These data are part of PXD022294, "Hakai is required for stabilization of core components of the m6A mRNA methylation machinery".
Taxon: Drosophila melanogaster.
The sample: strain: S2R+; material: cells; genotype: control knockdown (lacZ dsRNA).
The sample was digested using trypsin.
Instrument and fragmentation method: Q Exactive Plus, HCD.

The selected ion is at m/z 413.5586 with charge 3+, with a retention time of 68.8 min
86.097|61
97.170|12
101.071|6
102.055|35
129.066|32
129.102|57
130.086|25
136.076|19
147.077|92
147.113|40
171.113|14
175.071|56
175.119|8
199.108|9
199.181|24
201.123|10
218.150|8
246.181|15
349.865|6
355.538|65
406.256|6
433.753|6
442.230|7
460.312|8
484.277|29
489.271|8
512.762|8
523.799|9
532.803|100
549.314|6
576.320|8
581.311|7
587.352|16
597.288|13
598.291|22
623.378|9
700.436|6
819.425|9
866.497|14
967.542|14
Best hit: SSPTDKYTLVK (0.99)
PTMs: none
Chemical formula: C55H91N13O19
Calculated monoisotopic mass: 1237.6554 Da
Precursor error: -1.2 ppm
Matched intensity: 73%
Bond coverage: 8 of 10
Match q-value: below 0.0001
From protein: Calcium-transporting ATPase (PMCA, Q59DP9)
Location: 761-771
Organism: Drosophila melanogaster
Residues whose order the peaks leave open: D5-K6, T8-L9
Labelled peaks: 86.10: Imm-L/I; 129.10: y1-H2O; 130.09: y1-NH3; 136.08: Imm-Y; 147.08: a2; 147.11: y1; 171.11: internal PT-CO; 175.07: b2; 199.11: internal PT; 246.18: y2; 355.54: y9+++; 433.75: y7++; 442.23: internal PTDK; 460.31: y4; 484.28: y8++; 523.80: y9-H2O++; 532.80: y9++; 576.32: y10++; 623.38: y5; 866.50: y7; 967.54: y8